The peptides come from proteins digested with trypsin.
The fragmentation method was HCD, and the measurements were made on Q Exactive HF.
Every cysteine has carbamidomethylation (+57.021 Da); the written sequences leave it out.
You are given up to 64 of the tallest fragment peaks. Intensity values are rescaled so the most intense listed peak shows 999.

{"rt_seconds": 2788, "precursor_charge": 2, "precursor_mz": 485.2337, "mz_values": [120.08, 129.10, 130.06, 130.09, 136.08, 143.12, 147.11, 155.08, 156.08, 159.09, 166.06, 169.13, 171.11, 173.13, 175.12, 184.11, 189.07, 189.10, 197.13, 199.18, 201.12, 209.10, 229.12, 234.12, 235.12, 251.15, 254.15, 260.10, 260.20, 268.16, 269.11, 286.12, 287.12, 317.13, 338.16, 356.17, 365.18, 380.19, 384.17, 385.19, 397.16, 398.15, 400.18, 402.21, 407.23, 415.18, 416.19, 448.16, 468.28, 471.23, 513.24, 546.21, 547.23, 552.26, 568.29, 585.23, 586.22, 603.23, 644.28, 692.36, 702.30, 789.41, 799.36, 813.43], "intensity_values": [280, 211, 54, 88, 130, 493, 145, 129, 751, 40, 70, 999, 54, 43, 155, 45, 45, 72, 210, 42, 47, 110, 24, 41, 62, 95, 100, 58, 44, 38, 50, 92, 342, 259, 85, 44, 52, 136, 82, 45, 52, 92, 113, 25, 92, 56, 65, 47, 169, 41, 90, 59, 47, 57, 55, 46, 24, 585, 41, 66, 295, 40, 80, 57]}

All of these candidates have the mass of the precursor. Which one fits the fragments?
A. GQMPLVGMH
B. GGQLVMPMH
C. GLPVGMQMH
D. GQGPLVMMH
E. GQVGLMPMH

C, namely GLPVGMQMH. Matched b and y ions: 3 for A, 3 for B, 10 for C, 2 for D and 3 for E.

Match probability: 99%
Fragment matches: a2 at 143.12; y1 at 156.08; b2 at 171.11; internal PVG at 254.15; b3 at 268.16; y2-H2O at 269.11; y2 at 287.12; internal GMQ at 317.13; y3-H2O at 397.16; y3-NH3 at 398.15; y7(2+) at 400.18; y3 at 415.18; internal VGMQ at 416.19; internal GMQM at 448.16; internal PVGMQ at 513.24; y4 at 546.21; y5 at 603.23; internal PVGMQM at 644.28; y6 at 702.30; y7 at 799.36